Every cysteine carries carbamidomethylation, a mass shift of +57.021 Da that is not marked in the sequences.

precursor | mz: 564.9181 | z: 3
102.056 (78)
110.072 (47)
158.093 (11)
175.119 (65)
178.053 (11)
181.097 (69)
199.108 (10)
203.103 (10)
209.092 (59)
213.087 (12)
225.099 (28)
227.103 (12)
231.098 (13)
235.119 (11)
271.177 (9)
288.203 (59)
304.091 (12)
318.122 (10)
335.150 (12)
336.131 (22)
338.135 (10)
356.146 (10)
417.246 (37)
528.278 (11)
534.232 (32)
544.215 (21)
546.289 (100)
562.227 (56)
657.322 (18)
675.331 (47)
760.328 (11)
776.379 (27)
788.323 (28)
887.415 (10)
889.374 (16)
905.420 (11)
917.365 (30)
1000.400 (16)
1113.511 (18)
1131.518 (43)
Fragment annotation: 175.119 y1+ +R; 288.203 y2+ +L; 417.246 y3+ +E; 546.289 y4+ +E; 675.331 y5+ +E; 776.379 y6+ +T; 905.420 y7+ +E; 1131.518 y9+ +PE; 209.092 b2+ +[Gln->pyro-Glu]-QP; 338.135 b3+ +E; 562.227 b5+ +SH; 788.323 b7+ +PE; 917.365 b8+ +E; 158.093 y1-NH3+; 271.177 y2-NH3+; 528.278 y4-H2O+; 657.322 y5-H2O+; 887.415 y7-H2O+; 1113.511 y9-H2O+; 544.215 b5-H2O+; 1000.400 b9-H2O+; 181.097 a2+; 534.232 a5+; 760.328 a7+; 889.374 a8+; 199.108 internal PE-CO; 203.103 internal ET-CO; 213.087 internal ET-H2O; 225.099 internal SH; 227.103 internal PE; 231.098 internal ET; 235.119 internal HP; 356.146 internal PEE; 102.056 imm E; 110.072 imm H
Top hit: [Gln->pyro-Glu]-QPESHPEETEEELR, 0.99
Modified residues: cyclisation to pyroglutamate on the N-terminus
Elemental formula: C70H105N19O30
Theoretical neutral mass: 1691.7275 Da
Matched intensity: 94%
Protein match: Histone deacetylase 4 (HDAC4, P56524)
Species: Homo sapiens
Measured neutral mass: 1691.732 Da
Stretches of unproven order: Q1-P2, S4-H5, P6-E7

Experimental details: Source organism: Homo sapiens. The sample: strain: SK-LMS-1; material: cell lysate; genotype: HDAC4-GFP expression; treatment: HDAC4-GFP pull-down (GFP-Trap beads); extract: immunoprecipitate, in-gel trypsin digest; method: nano LC-MS/MS, Top20 data-dependent acquisition. The peptides result from digestion with trypsin. Fragmentation mode: HCD.